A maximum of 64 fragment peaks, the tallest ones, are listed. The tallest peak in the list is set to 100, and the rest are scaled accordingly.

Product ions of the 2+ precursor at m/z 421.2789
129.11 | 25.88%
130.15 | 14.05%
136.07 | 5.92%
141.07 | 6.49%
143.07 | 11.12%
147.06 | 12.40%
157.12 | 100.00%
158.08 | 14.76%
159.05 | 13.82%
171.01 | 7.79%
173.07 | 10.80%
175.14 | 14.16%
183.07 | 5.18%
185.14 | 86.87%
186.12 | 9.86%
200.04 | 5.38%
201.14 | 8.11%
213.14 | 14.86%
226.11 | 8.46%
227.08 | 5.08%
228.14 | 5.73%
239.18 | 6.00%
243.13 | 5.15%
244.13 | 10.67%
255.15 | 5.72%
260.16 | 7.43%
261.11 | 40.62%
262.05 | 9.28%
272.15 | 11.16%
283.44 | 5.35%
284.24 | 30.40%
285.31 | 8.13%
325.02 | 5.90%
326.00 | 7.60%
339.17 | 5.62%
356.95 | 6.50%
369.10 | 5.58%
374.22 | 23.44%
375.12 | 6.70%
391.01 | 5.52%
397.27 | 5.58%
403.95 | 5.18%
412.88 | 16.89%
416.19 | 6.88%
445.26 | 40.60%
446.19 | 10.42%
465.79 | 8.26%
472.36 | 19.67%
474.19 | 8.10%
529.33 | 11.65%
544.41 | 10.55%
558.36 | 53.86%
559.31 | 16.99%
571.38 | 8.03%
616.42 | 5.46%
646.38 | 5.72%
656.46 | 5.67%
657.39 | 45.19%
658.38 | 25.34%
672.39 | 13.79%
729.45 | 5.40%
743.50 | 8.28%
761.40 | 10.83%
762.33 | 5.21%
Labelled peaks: 147.06 y1 | 261.11 y2 | 374.22 y3 | 445.26 y4 | 558.36 y5 | 657.39 y6 | 185.14 b2 | 284.24 b3 | 397.27 b4 | 129.11 y1-H2O | 243.13 y2-H2O | 244.13 y2-NH3 | 157.12 a2 | 375.12 y3 M+1 | 446.19 y4 M+1 | 559.31 y5 M+1 | 658.38 y6 M+1
Possible peptides:
1. ALVIAINK (65%)
2. ALVIALNK (30%)
The I/L forms fit the peaks equally well.

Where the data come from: The protein sample was treated with trypsin for digestion. Tandem mass spectra were obtained on Orbitrap Fusion by means of HCD fragmentation. Fragment masses are of low resolution, good to about 0.5 m/z.